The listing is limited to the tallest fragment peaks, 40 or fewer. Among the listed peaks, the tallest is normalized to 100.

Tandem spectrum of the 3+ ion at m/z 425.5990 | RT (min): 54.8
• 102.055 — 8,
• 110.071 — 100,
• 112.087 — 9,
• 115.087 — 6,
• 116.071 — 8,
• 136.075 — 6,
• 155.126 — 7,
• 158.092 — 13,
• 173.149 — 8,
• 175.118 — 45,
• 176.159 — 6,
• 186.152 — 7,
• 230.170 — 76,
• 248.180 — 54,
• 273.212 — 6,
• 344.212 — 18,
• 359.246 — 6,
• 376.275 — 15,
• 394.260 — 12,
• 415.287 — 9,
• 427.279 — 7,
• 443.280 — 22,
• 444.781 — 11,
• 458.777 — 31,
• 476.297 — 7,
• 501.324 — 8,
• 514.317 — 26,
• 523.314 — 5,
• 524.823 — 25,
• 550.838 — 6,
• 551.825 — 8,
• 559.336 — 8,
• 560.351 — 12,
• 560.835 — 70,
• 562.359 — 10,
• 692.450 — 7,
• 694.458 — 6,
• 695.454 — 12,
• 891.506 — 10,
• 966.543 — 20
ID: [TMT6plex]-AK[TMT6plex]EELAR (high)
Modifications: a TMT 6/10/11-plex tag on the N-terminus and a TMT 6/10/11-plex tag on K2 | Molecular formula: C50[13C]8H101N13[15N]2O16 | Theoretical neutral mass: 1273.7760 Da | Intensity explained: 28% | Bond coverage: 3 of 6 | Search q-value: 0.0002 | Measured neutral mass: 1273.775 Da | Specificity: one end was not made by the enzyme | Residues whose order the peaks leave open: A1-E3, L5-A6
Fragment ions:
m/z 230.170: cleaved tag
m/z 175.118: y1
m/z 458.777: b4++
m/z 158.092: y1-NH3
m/z 394.260: b3++
m/z 112.087: immonium R-NH3
m/z 102.055: immonium E
m/z 273.212: a1
m/z 550.838: b6++

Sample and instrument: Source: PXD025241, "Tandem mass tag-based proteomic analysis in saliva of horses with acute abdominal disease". The origin of the sample is Equus caballus. Recorded for this sample: material: saliva; mixed conditions: acute abdominal disease and healthy horses with pooled internal standard. Proteins were proteolysed with trypsin. The instrument was Q Exactive Plus.